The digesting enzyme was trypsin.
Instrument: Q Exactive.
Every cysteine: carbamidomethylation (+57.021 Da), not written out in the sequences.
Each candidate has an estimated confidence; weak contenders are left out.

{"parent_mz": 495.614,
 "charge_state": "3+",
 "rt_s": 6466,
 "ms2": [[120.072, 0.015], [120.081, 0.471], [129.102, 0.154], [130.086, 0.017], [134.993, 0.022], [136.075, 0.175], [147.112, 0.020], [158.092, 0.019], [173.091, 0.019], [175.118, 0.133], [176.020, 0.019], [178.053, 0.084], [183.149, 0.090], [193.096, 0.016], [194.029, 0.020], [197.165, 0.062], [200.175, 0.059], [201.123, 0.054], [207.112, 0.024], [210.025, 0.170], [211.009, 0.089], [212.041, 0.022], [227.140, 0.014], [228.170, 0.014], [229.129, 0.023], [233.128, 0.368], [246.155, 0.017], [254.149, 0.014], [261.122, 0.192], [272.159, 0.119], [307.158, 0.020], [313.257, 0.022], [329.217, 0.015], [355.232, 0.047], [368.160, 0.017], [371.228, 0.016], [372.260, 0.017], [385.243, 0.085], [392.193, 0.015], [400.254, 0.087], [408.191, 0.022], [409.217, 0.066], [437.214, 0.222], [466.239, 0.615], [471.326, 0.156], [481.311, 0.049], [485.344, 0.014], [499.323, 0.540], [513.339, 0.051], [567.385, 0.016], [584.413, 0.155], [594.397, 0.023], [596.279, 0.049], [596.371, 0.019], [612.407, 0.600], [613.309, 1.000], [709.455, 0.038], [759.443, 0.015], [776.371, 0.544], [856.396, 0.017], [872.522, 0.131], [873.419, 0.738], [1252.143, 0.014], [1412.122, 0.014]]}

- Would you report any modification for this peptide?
  No, none to report.

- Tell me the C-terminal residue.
  Arginine (R).

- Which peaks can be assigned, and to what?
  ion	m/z
y1	175.118
y2	246.155
y3	409.217
y4	466.239
y5	613.309
y5++	307.158
y6	776.371
y7	873.419
y7++	437.214
b2	228.170
b3	329.217
b4	400.254
b5	499.323
b6	612.407
b7	709.455
b7++	355.232
b8	872.522
y1-NH3	158.092
y2-NH3	229.129
y3-NH3	392.193
y5-NH3	596.279
y7-NH3	856.396
b5-H2O	481.311
b6-H2O	594.397
a2	200.175
a4	372.260
a5	471.326
a6	584.413
internal TA	173.091
internal VT	201.123
internal PY-CO	233.128
internal VTA-H2O	254.149
internal PY	261.122
internal VTA	272.159
internal YFG	368.160
internal VTAV	371.228
internal TAVI	385.243
internal PYF	408.191
Imm-F	120.081
Imm-Y	136.075

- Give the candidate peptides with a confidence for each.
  {"KVTAVIPYFGYAR": "99%"}

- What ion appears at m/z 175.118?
  At m/z 175.118: y1, corresponding to the last residue (R), charge 1+.

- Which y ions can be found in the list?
  y1, y2, y3, y4, y5, y6 and y7.

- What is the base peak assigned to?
  m/z 613.309 is y5: the last 5 residues (FGYAR), charge 1+.

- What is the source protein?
  Ribose-phosphate pyrophosphokinase 1, chloroplastic (PRS1, Q42581), residues 173 to 185 (shared; other genes: 3).